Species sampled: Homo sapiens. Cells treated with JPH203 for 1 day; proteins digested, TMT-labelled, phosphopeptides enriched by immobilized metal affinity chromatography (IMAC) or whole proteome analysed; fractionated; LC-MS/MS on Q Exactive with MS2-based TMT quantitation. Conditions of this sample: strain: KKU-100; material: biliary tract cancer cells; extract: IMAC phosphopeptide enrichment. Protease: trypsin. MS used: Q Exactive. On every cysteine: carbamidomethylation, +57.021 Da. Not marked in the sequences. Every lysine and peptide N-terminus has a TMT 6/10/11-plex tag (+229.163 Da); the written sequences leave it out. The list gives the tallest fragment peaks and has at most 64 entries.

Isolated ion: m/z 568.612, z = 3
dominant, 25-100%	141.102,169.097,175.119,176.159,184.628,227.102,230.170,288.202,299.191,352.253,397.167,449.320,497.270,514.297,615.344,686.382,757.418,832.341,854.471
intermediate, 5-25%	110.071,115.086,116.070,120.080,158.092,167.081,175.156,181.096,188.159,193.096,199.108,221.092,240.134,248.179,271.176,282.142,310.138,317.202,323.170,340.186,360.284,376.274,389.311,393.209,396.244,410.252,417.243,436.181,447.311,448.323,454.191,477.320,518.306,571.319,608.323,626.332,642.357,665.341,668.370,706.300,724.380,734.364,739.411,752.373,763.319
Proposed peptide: S[Phospho]PPDGSPAATPEIR (98%)
Modifications: phosphorylation on S1 | Calculated monoisotopic mass: 1702.8130 Da | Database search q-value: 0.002 | Protein: Myc box-dependent-interacting protein 1 (BIN1, O00499) | Observed mass: 1702.814 Da | Peptide ends: one end was not made by the enzyme | Stretches of unproven order: P2-D4
Matched peaks: {"397.167": "b1", "288.202": "y2", "757.418": "y7", "686.382": "y6", "175.119": "y1", "230.170": "whole tag", "514.297": "y4", "141.102": "int PA-CO", "832.341": "b6-H2O", "169.097": "int PA", "227.102": "int PE", "854.471": "y8", "497.270": "y4-NH3", "615.344": "y5", "240.134": "int PAA", "271.176": "y2-NH3", "706.300": "b4", "158.092": "y1-NH3", "199.108": "int TP", "752.373": "b6-H3PO4", "396.244": "b2-H3PO4", "739.411": "y7-H2O", "668.370": "y6-H2O", "310.138": "int PPD", "608.323": "b4-H3PO4", "181.096": "int TP-H2O", "763.319": "b5", "417.243": "y3", "665.341": "b5-H3PO4", "454.191": "int PPDGS", "340.186": "int PEI"}